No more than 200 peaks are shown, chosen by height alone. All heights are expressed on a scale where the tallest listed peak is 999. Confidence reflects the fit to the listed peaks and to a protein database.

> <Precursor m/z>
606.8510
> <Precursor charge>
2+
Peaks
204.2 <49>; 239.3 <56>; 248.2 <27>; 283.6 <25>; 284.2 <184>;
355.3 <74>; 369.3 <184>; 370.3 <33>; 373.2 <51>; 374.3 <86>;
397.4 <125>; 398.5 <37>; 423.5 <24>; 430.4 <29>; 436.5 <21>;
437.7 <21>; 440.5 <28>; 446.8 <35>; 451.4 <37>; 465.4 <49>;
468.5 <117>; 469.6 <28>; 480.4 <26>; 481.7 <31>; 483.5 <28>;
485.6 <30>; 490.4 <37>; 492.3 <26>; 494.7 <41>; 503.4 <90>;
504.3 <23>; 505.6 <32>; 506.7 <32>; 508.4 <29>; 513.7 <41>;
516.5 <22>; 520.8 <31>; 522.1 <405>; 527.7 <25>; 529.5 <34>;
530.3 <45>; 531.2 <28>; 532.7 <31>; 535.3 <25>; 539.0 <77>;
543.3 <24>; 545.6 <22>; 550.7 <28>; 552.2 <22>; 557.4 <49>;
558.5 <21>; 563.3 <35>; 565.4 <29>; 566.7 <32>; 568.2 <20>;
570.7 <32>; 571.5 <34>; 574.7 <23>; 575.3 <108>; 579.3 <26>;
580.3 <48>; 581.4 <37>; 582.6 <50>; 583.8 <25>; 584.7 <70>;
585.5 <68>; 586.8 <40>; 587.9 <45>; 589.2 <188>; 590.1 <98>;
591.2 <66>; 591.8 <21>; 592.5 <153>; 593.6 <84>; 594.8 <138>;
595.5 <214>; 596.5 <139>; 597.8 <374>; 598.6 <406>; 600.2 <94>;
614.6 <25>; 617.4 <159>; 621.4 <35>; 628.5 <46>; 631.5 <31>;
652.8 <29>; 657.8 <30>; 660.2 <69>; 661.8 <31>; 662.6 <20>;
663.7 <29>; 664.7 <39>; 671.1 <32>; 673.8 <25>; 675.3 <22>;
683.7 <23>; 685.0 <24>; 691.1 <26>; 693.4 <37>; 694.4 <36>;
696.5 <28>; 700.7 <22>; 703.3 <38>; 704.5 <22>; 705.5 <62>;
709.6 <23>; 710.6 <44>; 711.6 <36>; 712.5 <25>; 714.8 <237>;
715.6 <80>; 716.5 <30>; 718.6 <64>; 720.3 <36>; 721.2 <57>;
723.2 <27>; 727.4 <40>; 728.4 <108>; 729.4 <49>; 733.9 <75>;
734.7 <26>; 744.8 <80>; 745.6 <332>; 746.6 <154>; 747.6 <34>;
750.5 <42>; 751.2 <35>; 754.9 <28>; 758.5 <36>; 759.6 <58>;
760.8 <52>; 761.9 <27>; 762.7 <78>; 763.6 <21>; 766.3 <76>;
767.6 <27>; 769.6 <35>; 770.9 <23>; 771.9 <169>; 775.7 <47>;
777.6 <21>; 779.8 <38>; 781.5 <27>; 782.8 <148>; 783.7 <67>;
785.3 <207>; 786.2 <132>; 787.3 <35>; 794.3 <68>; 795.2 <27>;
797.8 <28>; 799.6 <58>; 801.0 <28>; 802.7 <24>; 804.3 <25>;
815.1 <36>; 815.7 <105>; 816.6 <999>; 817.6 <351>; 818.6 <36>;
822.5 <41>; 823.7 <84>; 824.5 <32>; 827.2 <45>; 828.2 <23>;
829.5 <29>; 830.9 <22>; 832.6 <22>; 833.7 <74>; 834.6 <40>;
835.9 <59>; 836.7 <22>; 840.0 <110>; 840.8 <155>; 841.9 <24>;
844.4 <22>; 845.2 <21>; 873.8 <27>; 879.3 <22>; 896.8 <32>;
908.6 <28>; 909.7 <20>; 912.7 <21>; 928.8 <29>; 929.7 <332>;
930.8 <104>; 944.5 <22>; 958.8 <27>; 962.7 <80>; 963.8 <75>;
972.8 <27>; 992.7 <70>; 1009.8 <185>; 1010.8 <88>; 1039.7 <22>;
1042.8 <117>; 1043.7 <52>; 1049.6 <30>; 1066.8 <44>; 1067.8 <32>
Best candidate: VALIAQNEGLGK
Confidence: 99%
Modifications: none
Share of listed intensity explained: 34%
Backbone bonds with an ion: 9 of 11
Measured neutral mass: 1211.687 Da
Fragment assignments:
y2: 204.2
y4: 374.3
y5: 503.4
y6: 617.4
y7: 745.6
y8: 816.6
y9: 929.7
y10: 1042.8
y10++: 522.1
b3: 284.2
b4: 397.4
b5: 468.5
b7: 710.6
b10: 1009.8
b11: 1066.8
b10-NH3: 992.7
precursor-H2O++: 597.8
b4 13C: 398.5
b5 13C: 469.6
y5 13C: 504.3
y7 13C: 746.6
y8 13C: 817.6
y9 13C: 930.8
b10 13C: 1010.8
y10 13C: 1043.7
b11 13C: 1067.8

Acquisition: The material is from Selaginella moellendorffii. Protease for the digest: trypsin. Mass spectrometer used: Orbitrap Fusion Lumos. Fragment tolerance: 0.5 m/z.